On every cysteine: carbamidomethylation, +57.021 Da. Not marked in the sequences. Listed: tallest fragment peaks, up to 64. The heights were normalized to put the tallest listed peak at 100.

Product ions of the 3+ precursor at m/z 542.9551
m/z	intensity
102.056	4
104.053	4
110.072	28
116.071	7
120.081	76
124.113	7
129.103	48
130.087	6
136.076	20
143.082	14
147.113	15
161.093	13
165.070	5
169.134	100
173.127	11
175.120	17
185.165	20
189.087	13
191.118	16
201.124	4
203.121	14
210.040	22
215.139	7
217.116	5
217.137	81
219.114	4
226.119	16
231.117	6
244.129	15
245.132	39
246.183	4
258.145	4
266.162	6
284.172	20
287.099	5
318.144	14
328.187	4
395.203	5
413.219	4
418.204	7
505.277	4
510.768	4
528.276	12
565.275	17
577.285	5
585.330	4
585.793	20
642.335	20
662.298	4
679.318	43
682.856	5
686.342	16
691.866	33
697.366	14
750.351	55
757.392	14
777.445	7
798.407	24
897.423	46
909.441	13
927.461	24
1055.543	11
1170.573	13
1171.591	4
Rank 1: LMVLDKETGNIEHK
ID confidence: 99%
Theoretical neutral mass: 1625.8447 Da
Error: -0.7 ppm
Matched intensity: 42%
Source protein: S-adenosylmethionine:tRNA ribosyltransferase-isomerase (queA, Q183N9)
Protein positions: 28-41
Stretches of unproven order: G9-I11
Labelled peaks: 102.056 is immonium E; 104.053 is immonium M; 110.072 is immonium H; 129.103 is y_1-18; 130.087 is y_1-17; 147.113 is y_1; 217.137 is a_2; 245.132 is b_2; 266.162 is y_2-18; 284.172 is y_2; 328.187 is int VLD; 395.203 is y_3-18; 413.219 is y_3; 528.276 is y_9^2; 577.285 is y_10-17^2; 585.793 is y_10^2; 642.335 is y_11^2; 682.856 is y_12-18^2; 691.866 is y_12^2; 697.366 is y_6; 757.392 is y_13^2; 798.407 is y_7; 909.441 is y_8-18; 927.461 is y_8; 1055.543 is y_9; 1170.573 is y_10

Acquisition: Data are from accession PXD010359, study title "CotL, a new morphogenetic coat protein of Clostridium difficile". The sample was prepared from Clostridioides difficile 630. Sample conditions: strain: 630; material: spores; extract: total spore proteins, urea 8 M. Protein digestion was performed with trypsin. These are HCD spectra acquired on Q Exactive HF.